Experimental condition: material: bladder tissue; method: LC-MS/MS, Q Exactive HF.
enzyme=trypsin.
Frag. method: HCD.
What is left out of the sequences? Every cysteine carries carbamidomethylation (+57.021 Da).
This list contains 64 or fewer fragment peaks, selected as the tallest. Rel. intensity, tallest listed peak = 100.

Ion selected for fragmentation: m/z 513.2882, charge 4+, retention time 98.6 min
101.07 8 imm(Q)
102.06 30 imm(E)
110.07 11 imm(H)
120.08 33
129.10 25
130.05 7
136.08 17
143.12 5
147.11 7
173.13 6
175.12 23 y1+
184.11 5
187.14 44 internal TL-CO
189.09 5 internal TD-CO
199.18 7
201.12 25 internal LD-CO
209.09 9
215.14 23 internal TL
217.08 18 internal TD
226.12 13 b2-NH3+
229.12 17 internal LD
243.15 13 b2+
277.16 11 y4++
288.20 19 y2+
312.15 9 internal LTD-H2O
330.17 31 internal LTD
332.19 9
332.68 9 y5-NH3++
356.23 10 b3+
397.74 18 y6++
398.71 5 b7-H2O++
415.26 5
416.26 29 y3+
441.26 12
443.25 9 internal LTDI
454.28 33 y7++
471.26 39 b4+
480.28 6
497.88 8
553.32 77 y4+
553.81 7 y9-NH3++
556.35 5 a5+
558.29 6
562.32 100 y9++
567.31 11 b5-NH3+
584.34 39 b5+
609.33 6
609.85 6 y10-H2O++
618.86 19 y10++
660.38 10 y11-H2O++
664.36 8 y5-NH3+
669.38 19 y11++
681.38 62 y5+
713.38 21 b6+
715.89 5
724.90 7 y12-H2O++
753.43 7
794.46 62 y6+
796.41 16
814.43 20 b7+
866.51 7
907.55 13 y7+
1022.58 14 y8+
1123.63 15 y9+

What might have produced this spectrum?
NKLDLETLTDILQHQIR (99%)

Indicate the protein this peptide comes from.
Arylamine N-acetyltransferase 1 (NAT1, P18440), residues 17 to 33.

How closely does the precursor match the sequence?
Since the calculated m/z is 513.2877, the error works out to +0.9 ppm.

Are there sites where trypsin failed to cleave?
1, namely after K2.